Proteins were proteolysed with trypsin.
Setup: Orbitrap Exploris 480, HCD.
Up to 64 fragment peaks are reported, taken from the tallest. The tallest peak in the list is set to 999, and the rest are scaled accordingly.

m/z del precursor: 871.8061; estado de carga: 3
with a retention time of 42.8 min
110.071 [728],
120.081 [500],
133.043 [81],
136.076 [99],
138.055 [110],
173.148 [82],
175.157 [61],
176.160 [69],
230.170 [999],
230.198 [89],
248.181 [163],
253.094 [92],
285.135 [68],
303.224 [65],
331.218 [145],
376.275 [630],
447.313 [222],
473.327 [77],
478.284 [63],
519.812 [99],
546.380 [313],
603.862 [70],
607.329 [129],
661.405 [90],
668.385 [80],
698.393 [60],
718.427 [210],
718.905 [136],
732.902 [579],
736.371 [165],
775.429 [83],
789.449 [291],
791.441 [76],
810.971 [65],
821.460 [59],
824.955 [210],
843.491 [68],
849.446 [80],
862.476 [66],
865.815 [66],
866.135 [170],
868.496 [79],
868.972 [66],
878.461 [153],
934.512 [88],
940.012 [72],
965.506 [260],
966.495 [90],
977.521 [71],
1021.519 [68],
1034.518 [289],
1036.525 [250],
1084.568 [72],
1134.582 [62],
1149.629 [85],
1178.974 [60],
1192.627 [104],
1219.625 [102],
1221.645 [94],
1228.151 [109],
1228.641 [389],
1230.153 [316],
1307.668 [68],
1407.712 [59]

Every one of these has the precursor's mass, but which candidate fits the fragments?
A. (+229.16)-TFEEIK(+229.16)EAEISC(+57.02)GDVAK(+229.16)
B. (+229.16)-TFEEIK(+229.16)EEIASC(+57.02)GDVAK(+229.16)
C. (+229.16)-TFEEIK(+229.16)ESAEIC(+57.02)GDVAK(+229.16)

The answer is B. Ion types: b and y; matched: 18 for A, 22 for B and 16 for C.

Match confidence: 0.99
Assignments:
* 120.081 = Imm-F
* 133.043 = Imm-C(cam)
* 230.170 = cleaved tag
* 303.224 = a1+
* 331.218 = b1+
* 376.275 = y1+
* 447.313 = y2+
* 478.284 = b2+
* 546.380 = y3+
* 603.862 = b6++
* 607.329 = b3+
* 661.405 = y4+
* 668.385 = b7++
* 718.427 = y5+
* 732.902 = b8++
* 736.371 = b4+
* 789.449 = b9++
* 821.460 = a5+
* 824.955 = b10++
* 849.446 = b5+
* 865.815 = prec-H2O+++
* 866.135 = prec-NH3+++
* 868.496 = b11++
* 878.461 = y6+
* 965.506 = y7+
* 1034.518 = b14++
* 1036.525 = y8+
* 1149.629 = y9+
* 1407.712 = y11+